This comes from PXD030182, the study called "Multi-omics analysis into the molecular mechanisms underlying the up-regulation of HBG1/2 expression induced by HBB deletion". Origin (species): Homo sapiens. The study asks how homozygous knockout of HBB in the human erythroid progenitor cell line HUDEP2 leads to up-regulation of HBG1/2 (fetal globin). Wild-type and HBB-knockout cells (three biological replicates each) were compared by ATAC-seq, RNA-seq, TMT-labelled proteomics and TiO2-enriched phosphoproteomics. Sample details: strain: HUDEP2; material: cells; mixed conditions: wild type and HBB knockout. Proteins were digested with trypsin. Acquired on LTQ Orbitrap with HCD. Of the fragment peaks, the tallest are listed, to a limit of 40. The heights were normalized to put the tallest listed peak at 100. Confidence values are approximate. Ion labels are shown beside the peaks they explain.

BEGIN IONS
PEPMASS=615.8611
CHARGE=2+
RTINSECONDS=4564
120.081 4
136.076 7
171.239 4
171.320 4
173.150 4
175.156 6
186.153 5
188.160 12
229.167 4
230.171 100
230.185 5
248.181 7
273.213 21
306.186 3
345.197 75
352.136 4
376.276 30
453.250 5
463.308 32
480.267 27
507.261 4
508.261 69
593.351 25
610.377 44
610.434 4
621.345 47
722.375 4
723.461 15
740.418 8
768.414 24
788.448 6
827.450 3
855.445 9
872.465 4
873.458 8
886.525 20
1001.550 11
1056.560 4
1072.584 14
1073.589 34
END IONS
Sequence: no reliable match